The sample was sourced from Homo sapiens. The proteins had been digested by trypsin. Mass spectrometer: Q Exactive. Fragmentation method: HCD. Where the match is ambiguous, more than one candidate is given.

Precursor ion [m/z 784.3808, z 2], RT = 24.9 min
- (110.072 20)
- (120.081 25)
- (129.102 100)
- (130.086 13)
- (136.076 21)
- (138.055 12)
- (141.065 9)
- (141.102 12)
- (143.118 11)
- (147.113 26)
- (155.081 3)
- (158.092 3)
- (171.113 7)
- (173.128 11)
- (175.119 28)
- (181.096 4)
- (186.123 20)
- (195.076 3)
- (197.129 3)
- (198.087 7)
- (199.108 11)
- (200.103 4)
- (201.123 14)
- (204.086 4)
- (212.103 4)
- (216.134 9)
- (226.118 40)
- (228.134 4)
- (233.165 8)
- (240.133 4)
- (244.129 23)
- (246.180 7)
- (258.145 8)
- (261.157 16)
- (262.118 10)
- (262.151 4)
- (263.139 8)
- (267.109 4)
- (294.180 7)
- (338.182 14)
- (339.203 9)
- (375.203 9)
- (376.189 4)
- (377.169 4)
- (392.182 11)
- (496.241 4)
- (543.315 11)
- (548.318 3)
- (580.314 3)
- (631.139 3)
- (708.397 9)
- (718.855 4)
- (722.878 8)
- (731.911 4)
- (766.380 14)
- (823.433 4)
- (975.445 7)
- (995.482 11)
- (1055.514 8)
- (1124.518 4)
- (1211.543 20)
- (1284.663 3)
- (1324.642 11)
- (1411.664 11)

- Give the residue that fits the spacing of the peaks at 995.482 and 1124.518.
  A gap of 129.036 fits glutamate (E), residue mass 129.043.

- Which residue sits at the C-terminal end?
  Arginine [R].

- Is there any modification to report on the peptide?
  Yes, the peptide bears carbamidomethylation on the N-terminus.

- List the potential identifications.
  [Carbamidomethyl]-VSISEGDDKIEYR
Probability: 85%
Also possible: none

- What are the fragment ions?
  a1: 129.102
imm(Y): 136.076
y1-NH3: 158.092
SI-CO internal: 173.128
y1: 175.119
SI internal: 201.123
a2: 216.134
b2-H2O: 226.118
b2: 244.129
y2: 338.182
b3-H2O: 339.203
y4: 580.314
y5: 708.397
y6: 823.433
y8: 995.482
y9: 1124.518
y10: 1211.543
y11: 1324.642
y12: 1411.664

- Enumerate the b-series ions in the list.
  b2.

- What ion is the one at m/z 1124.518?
  m/z 1124.518 is y9: the last 9 residues (EGDDKIEYR), charge 1+.